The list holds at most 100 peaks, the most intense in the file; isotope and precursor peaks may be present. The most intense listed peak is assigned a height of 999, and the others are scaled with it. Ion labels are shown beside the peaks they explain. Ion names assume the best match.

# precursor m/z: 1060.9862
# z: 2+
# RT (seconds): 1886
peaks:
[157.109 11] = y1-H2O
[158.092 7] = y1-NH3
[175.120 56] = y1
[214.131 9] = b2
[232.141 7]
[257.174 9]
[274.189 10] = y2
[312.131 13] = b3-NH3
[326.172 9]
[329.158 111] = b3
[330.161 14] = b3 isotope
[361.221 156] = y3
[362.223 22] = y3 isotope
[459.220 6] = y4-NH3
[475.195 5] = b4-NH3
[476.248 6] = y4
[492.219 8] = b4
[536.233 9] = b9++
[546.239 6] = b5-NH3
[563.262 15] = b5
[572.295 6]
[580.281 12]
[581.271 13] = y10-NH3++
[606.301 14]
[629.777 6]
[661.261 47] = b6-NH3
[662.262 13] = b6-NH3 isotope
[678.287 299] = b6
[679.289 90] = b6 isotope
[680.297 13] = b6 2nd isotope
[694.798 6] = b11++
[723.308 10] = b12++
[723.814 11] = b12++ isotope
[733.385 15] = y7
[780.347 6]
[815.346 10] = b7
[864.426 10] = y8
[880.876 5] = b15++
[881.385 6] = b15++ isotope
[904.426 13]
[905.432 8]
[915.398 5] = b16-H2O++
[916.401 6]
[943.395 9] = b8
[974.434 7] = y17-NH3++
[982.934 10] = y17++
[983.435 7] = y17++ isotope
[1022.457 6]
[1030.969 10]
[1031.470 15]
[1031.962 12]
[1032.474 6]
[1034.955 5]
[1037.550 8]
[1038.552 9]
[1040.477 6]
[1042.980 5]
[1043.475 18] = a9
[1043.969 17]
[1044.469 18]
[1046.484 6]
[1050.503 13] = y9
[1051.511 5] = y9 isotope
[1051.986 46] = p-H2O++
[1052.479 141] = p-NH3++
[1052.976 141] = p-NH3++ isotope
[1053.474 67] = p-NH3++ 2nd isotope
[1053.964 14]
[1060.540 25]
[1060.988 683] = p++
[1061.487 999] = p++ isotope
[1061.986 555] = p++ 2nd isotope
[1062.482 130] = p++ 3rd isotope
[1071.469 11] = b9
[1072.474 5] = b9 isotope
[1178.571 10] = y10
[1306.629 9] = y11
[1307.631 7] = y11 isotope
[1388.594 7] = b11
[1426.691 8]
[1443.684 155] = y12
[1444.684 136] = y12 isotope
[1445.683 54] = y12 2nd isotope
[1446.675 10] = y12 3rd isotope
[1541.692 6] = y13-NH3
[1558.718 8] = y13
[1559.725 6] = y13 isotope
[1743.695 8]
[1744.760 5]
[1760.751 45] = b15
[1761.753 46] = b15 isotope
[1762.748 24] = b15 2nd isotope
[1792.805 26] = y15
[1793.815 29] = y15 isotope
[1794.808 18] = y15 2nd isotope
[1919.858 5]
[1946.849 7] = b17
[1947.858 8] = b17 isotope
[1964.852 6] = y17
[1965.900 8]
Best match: RGDYADHQQWMGLSDSVR
Probability correct: 99%
Theoretical neutral mass: 2119.9494 Da | Error: +4.0 ppm | Explained intensity: 94% | Bonds covered: 16 of 17 | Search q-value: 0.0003 | From protein: Gamma-crystallin D (CRYGD, P07320) | Species: Homo sapiens

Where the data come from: Sample from Homo sapiens. Lens regions homogenized and split into water-soluble, urea-soluble and urea-insoluble fractions; reduced, alkylated, trypsin-digested, STAGE-tip cleaned; nanoLC C18 90-min gradient, Q Exactive Plus, data-dependent HCD MS/MS. Sample details: material: lens fiber cells; extract: urea-insoluble fraction. The proteins underwent trypsin digestion. Ions fragmented via HCD.